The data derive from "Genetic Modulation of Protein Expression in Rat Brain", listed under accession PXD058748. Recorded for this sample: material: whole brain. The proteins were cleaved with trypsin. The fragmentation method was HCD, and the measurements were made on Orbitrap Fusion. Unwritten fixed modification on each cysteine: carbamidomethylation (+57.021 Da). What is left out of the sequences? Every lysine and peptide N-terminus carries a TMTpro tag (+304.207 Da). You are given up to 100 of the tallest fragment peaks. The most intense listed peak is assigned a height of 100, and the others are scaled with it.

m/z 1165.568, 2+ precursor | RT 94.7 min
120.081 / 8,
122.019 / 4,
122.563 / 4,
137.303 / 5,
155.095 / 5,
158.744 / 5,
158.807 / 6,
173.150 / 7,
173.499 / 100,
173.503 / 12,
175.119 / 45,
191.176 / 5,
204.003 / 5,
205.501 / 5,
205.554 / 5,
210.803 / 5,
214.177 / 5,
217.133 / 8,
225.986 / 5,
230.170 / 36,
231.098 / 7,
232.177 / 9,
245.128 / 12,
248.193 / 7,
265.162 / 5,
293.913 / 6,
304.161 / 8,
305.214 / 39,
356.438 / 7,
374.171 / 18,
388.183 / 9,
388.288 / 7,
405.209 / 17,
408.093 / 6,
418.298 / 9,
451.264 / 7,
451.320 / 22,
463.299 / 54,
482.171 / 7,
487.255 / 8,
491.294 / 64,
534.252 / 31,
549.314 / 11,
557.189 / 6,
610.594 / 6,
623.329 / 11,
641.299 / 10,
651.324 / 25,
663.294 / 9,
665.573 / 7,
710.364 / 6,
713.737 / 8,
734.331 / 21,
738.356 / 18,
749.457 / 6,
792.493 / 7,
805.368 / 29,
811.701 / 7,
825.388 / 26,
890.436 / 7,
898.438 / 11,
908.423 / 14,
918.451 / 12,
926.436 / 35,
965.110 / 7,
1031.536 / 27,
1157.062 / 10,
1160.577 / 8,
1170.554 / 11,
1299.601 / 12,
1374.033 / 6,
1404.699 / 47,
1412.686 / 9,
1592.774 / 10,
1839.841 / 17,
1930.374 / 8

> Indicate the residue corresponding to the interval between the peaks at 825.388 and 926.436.
Observed difference: 101.048. Matching residue: threonine (T). Residue mass: 101.048.

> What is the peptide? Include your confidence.
WCSSTPFELIAAEETER (confidence 0.99)

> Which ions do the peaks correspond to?
imm. F	120.08
y(1)	175.12
int(PF-CO)	217.13
int(ET)	231.10
int(PF)	245.13
y(2)	304.16
cleaved tag	305.21
int(PFE)	374.17
y(3)-NH3	388.18
y(3)	405.21
a(1)	463.30
int(PFEL)	487.26
b(1)	491.29
y(4)	534.25
a(2)	623.33
b(2)	651.32
y(5)	663.29
a(3)	710.36
y(6)	734.33
b(3)	738.36
y(7)	805.37
b(4)	825.39
a(5)	898.44
b(5)-H2O	908.42
y(8)	918.45
b(5)	926.44
y(9)	1031.54
p-NH3²⁺	1157.06
y(10)	1160.58
b(7)	1170.55
b(8)	1299.60
y(12)	1404.70
b(9)	1412.69
y(14)	1592.77
y(16)	1839.84